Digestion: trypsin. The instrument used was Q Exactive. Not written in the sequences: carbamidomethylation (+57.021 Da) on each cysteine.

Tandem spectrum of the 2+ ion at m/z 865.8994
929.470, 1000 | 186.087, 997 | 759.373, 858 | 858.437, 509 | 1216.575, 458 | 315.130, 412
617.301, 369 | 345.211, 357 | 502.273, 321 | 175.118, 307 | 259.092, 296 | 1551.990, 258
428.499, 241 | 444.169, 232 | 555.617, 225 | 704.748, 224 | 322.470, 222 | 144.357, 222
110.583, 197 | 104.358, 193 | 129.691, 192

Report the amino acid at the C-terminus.
R = arginine.

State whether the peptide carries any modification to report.
None to report.

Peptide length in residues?
17 residues in total.

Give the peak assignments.
175.118 is y1, 502.273 is y4, 617.301 is y5, 759.373 is y7, 858.437 is y8, 929.470 is y9, 1216.575 is y12, 186.087 is b2, 315.130 is b3, 444.169 is b4, 259.092 is internal EE

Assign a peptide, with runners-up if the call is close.
NAEEASEAAVAADQQAR (99%)

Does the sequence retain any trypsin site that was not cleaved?
None were missed.

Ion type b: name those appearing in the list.
b2, b3 and b4.

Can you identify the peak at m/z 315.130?
The ion observed at m/z 315.130 is b3. It represents the first 3 residues (NAE), charge 1+.

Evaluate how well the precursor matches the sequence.
Referenced to the computed m/z of 865.9006, the error is -1.4 ppm.